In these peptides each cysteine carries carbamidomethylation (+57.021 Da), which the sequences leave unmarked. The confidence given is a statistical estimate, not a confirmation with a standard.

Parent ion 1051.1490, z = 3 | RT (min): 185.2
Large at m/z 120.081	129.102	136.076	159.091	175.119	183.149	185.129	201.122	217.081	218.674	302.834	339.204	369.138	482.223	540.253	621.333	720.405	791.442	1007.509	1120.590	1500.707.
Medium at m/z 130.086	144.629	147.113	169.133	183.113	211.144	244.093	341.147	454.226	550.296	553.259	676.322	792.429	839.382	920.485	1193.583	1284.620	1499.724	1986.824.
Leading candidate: VNNTQETWCYADGLTDYLSEAVAEFVR
Certainty: 90%
Could also be: none in contention
Elemental formula: C138H203N35O48S | Error: +0.4 ppm | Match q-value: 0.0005 | Species: Proteus mirabilis
Peaks accounted for:
120.081 → imm. F
136.076 → imm. Y
159.091 → imm. W
175.119 → y(1)
183.113 → internal LS-H2O
201.122 → internal LS
217.081 → internal TD
244.093 → internal ADG
550.296 → y(4)
621.333 → y(5)
720.405 → y(6)
791.442 → y(7)
920.485 → y(8)
1007.509 → y(9)
1120.590 → y(10)
1499.724 → y(13)

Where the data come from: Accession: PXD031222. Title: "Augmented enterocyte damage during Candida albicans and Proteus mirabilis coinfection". Organisms in this study: Candida albicans and Proteus mirabilis HI4320. Sample conditions: strain: HI4320; medium: KBM cell culture medium; treatment: none (unconditioned medium); time: 5 h. The digestion used trypsin. Instrument: Q Exactive HF.